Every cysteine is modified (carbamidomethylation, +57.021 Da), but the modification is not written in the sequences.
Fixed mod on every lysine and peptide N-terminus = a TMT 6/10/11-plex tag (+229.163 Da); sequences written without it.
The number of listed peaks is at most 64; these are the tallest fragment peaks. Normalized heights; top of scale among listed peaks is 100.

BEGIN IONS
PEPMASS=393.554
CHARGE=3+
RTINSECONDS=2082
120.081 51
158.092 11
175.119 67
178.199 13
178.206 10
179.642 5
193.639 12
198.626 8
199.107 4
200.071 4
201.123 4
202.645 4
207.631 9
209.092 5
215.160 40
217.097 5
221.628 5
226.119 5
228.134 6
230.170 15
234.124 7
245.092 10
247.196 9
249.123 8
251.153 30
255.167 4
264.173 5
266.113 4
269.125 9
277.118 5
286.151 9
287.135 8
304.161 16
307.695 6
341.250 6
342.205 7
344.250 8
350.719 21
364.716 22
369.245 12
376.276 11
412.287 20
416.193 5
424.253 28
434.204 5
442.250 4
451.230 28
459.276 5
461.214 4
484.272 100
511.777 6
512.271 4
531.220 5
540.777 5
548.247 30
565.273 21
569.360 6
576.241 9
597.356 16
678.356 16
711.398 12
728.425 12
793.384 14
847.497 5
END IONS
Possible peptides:
- RDLNFER (99%)
Modifications: only the fixed ones; Molecular formula: C48[13C]4H84N15[15N]O15; Calculated mass: 1177.6407 Da; Intensity explained: 61%; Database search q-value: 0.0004; Protein: Protein NDRG2 (Ndrg2, Q9QYG0); Location: 241-247; Protein's organism: Mus musculus; Observed mass: 1177.640 Da; Residues the ladder does not order: none
Peak identities: b2-NH3 (484.272), y1 (175.119), imm F (120.081), b2²⁺ (251.153), y4-NH3 (548.247), y3 (451.230), b4²⁺ (364.716), y4 (565.273), y2 (304.161), y5 (678.356), b3-NH3 (597.356), cleaved tag (230.170), y6 (793.384), b1²⁺ (193.639), b4 (728.425), b4-NH3 (711.398), y1-NH3 (158.092), y2-H2O (286.151), internal FE-CO (249.123), y2-NH3 (287.135), b3²⁺ (307.695), internal LN (228.134), y3²⁺ (226.119), internal FE (277.118), y3-NH3 (434.204)

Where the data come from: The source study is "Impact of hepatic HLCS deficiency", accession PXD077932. Source species: Mus musculus. Digested with trypsin. The measurements used Orbitrap Fusion Lumos as the mass spectrometer and HCD for fragmentation.